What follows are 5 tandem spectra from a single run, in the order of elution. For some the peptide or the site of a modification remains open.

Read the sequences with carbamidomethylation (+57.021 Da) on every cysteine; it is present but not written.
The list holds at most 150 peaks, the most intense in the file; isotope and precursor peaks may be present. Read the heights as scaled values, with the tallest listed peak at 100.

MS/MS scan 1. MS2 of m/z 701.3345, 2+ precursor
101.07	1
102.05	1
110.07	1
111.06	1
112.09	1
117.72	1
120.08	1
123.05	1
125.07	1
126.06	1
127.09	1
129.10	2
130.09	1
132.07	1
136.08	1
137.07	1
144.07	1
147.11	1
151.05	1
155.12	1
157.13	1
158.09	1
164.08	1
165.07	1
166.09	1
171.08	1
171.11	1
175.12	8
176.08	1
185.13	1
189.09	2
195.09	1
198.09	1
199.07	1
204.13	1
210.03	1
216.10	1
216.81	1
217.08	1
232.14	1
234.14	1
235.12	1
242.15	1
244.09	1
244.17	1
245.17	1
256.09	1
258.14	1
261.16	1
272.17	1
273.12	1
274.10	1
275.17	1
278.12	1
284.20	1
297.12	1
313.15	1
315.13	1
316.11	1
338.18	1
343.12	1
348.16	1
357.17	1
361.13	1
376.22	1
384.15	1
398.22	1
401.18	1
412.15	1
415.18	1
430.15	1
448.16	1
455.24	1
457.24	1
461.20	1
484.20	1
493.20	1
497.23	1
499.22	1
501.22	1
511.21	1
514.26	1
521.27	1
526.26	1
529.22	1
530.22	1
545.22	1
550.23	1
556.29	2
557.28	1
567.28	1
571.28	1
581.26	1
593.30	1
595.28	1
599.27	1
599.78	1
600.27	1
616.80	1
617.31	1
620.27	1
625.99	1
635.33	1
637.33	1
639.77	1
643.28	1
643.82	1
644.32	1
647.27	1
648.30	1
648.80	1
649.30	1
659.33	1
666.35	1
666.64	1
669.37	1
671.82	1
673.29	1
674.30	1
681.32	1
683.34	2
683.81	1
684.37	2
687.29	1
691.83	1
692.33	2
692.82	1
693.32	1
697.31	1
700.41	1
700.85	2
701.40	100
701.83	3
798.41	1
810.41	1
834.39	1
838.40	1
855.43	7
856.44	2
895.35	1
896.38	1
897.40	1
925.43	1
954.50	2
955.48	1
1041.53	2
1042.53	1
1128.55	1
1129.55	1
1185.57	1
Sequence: DTGSSVGEITGHNK
Confidence: very strong
Fragment annotation: 102.05 = imm E, 110.07 = imm H, 129.10 = y1-18, 130.09 = y1-17, 147.11 = y1, 189.09 = a2, 195.09 = int GH, 199.07 = b2-18, 217.08 = b2, 256.09 = b3-18, 261.16 = y2, 274.10 = b3, 343.12 = b4-18, 361.13 = b4, 398.22 = y3, 430.15 = b5-18, 448.16 = b5, 455.24 = y4, 521.27 = y10^2, 529.22 = b6-18, 556.29 = y5, 557.28 = y5 M+1, 593.30 = y12^2, 643.82 = y13^2, 644.32 = y13^2 M+1, 669.37 = y6, 692.33 = prec-18^2, 692.82 = prec-17^2, 693.32 = prec-17^2 M+1, 798.41 = y7, 838.40 = y8-17, 855.43 = y8, 856.44 = y8 M+1, 954.50 = y9, 1041.53 = y10, 1042.53 = y10 M+1, 1128.55 = y11, 1129.55 = y11 M+1, 1185.57 = y12

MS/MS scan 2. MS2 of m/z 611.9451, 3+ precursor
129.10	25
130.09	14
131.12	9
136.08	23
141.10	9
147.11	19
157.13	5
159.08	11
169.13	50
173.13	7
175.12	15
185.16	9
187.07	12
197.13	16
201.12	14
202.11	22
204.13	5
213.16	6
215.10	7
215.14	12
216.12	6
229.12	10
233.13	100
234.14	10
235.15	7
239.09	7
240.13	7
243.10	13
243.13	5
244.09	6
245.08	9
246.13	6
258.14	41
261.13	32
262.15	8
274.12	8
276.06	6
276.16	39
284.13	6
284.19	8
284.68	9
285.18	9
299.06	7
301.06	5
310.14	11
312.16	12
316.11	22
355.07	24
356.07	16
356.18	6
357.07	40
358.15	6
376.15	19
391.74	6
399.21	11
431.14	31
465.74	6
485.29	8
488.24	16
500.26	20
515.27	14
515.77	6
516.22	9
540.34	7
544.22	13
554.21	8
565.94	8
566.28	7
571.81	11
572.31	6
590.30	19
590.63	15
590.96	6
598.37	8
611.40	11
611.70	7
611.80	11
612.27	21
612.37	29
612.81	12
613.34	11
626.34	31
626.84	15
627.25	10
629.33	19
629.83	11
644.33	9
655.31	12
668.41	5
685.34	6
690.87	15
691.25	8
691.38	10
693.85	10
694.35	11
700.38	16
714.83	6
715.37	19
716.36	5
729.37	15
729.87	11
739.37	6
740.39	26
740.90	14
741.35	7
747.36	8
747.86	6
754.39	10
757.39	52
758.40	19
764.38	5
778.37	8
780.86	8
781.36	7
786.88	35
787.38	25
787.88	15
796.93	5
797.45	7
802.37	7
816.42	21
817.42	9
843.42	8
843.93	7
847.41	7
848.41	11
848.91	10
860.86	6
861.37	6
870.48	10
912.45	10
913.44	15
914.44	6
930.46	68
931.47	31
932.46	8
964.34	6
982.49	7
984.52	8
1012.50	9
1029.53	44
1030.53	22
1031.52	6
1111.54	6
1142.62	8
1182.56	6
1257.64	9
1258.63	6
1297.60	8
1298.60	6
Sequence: ICDQW[+31.9898]DNLGSLTHSR
Confidence: very weak
Fragment annotation: 175.12 = y1, 246.13 = a2, 262.15 = y2, 274.12 = b2, 399.21 = y3, 500.26 = y4, 700.38 = y6, 714.83 = y12-17^2, 757.39 = y7, 758.40 = y7 M+1, 780.86 = y13^2, 781.36 = y13^2 M+1, 860.86 = y14^2, 861.37 = y14^2 M+1, 870.48 = y8, 964.34 = b7, 984.52 = y9

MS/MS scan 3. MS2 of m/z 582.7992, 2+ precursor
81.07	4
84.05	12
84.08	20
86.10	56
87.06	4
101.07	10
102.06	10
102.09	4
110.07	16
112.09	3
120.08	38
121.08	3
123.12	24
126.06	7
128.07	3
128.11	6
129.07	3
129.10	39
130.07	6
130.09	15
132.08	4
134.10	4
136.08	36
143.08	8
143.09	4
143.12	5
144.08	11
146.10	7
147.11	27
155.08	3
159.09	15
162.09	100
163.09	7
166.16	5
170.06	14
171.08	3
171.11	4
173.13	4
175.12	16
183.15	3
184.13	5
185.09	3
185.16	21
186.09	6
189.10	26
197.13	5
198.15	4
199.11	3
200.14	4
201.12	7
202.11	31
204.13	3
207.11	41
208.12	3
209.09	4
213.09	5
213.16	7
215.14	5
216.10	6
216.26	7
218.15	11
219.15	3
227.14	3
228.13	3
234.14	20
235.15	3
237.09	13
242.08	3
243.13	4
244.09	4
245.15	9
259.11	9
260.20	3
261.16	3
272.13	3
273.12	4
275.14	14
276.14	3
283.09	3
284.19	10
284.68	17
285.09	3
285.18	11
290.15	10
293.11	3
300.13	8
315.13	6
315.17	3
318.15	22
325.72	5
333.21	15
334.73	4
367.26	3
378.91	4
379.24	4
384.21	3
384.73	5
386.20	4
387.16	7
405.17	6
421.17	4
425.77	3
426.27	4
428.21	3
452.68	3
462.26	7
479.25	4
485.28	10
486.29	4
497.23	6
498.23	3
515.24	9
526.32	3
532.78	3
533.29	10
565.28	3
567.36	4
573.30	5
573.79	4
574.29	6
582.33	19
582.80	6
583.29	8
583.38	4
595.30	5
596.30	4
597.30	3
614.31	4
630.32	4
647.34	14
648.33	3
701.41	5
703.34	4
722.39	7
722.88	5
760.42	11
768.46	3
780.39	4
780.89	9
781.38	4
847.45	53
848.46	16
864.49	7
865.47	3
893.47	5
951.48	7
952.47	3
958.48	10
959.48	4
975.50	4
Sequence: [+42.0106]-FQSLNAEVSK
Confidence: strong
Fragment annotation: 84.05 = imm E-18, 84.08 = imm K-17, 86.10 = imm L/I, 87.06 = imm N, 101.07 = imm Q, 102.06 = imm E, 120.08 = imm F, 121.08 = imm F M+1, 129.10 = y1-18, 130.09 = y1-17, 147.11 = y1, 162.09 = a1, 163.09 = a1 M+1, 234.14 = y2, 235.15 = y2 M+1, 290.15 = a2, 300.13 = b2-18, 315.13 = int NAE, 315.17 = y6-18^2, 318.15 = b2, 333.21 = y3, 386.20 = int SLNA, 387.16 = b3-18, 405.17 = b3, 428.21 = int LNAE, 462.26 = y4, 479.25 = y9-18^2, 533.29 = y5, 573.79 = prec-18^2, 574.29 = prec-17^2, 582.80 = prec^2, 647.34 = y6, 703.34 = b6, 760.42 = y7, 847.45 = y8, 848.46 = y8 M+1, 958.48 = y9-17, 959.48 = y9-17 M+1, 975.50 = y9

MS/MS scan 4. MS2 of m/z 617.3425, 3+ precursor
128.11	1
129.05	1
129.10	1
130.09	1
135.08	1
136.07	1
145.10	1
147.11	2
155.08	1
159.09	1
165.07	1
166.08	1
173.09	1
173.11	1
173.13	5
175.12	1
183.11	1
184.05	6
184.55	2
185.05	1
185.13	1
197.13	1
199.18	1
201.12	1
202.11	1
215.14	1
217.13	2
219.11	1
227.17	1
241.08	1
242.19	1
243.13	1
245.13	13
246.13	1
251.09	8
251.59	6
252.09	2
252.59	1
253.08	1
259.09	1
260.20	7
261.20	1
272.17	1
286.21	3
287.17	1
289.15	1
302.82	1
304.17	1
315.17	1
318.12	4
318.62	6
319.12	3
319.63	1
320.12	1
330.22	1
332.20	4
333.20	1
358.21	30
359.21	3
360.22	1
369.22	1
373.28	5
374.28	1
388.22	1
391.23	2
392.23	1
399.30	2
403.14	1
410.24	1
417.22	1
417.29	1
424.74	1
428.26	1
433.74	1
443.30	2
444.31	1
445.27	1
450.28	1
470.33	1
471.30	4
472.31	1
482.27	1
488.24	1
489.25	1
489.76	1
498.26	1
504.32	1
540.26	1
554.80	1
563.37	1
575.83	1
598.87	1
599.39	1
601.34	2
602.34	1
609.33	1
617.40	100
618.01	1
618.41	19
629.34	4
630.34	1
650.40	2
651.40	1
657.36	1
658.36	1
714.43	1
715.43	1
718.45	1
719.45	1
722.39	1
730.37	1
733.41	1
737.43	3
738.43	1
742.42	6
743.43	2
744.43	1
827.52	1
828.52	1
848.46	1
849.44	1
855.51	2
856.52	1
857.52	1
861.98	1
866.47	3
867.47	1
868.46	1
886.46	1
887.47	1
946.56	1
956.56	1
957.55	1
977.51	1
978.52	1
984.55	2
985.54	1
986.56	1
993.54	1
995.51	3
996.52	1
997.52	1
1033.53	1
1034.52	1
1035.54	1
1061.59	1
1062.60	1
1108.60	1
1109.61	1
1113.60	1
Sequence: [+26.0157]-RGELFLLEESSIFRK
Confidence: weak
Fragment annotation: 129.10 = y1-18, 130.09 = y1-17, 147.11 = y1, 217.13 = y3-17^2, 315.17 = b5^2, 369.22 = y6^2, 424.74 = y7-18^2, 428.26 = b7^2, 433.74 = y7^2, 450.28 = y3, 482.27 = b4, 498.26 = y8^2, 554.80 = y9^2, 563.37 = y4, 629.34 = b5, 630.34 = b5 M+1, 650.40 = y5, 651.40 = y5 M+1, 714.43 = a6, 715.43 = a6 M+1, 737.43 = y6, 738.43 = y6 M+1, 742.42 = b6, 743.43 = b6 M+1, 744.43 = b6 M+2, 827.52 = a7, 828.52 = a7 M+1, 848.46 = y7-18, 849.44 = y7-17, 855.51 = b7, 856.52 = b7 M+1, 857.52 = b7 M+2, 866.47 = y7, 867.47 = y7 M+1, 956.56 = a8, 977.51 = y8-18, 978.52 = y8-18 M+1, 984.55 = b8, 995.51 = y8, 996.52 = y8 M+1, 997.52 = y8 M+2, 1108.60 = y9, 1109.61 = y9 M+1, 1113.60 = b9

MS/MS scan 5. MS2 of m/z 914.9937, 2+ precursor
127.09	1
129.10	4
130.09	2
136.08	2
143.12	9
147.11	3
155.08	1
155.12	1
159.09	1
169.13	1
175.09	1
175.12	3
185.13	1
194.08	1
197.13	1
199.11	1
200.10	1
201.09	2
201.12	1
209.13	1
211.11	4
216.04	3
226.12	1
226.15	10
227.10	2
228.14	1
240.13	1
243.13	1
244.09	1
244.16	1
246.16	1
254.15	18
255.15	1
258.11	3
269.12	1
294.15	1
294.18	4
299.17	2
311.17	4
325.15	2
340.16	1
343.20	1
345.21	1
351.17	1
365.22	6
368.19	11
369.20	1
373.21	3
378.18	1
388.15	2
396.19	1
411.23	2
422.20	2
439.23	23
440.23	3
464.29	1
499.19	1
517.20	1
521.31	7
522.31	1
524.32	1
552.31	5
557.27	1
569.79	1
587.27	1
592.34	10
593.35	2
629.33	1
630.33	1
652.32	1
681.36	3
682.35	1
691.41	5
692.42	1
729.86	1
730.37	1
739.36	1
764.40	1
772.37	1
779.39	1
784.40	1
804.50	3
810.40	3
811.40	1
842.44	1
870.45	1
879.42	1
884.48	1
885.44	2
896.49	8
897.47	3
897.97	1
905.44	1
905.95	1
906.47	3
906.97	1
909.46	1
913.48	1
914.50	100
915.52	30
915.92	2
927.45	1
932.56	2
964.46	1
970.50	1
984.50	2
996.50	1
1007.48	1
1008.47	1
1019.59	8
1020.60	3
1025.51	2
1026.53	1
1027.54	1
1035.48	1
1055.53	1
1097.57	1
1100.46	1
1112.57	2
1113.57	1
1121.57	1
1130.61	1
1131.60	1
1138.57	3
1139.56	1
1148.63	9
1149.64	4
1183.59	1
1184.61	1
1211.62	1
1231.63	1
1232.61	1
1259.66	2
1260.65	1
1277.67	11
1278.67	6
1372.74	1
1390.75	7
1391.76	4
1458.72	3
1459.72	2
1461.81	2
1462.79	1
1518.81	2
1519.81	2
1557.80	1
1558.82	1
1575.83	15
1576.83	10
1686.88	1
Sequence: [+26.0157]-VQGGALEESQLVAGVAFK
Confidence: strong
Fragment annotation: 129.10 = y1-18, 130.09 = y1-17, 147.11 = y1, 185.13 = int AL, 226.15 = a2, 228.14 = int VAG, 243.13 = int LE, 254.15 = b2, 255.15 = b2 M+1, 294.15 = b3-17, 294.18 = y2, 299.17 = int GGAL, 311.17 = b3, 351.17 = b4-17, 365.22 = y3, 368.19 = b4, 369.20 = b4 M+1, 411.23 = a5, 422.20 = b5-17, 439.23 = b5, 440.23 = b5 M+1, 464.29 = y4, 521.31 = y5, 522.31 = y5 M+1, 524.32 = a6, 552.31 = b6, 592.34 = y6, 593.35 = y6 M+1, 681.36 = b7, 691.41 = y7, 692.42 = y7 M+1, 804.50 = y8, 810.40 = b8, 811.40 = b8 M+1, 879.42 = b9-18, 932.56 = y9, 1007.48 = b10-18, 1008.47 = b10-17, 1019.59 = y10, 1020.60 = y10 M+1, 1131.60 = y11-17, 1138.57 = b11, 1139.56 = b11 M+1, 1148.63 = y11, 1149.64 = y11 M+1, 1259.66 = y12-18, 1277.67 = y12, 1278.67 = y12 M+1, 1372.74 = y13-18, 1390.75 = y13, 1391.76 = y13 M+1, 1518.81 = y15, 1519.81 = y15 M+1, 1558.82 = y16-17, 1575.83 = y16, 1576.83 = y16 M+1, 1686.88 = y17-17

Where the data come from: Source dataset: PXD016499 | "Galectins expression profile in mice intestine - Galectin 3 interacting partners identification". Organism: Mus musculus. Recorded for this sample: strain: C57BL/6; material: jejunum enterocytes. Protease for the digest: trypsin. Fragmentation by HCD.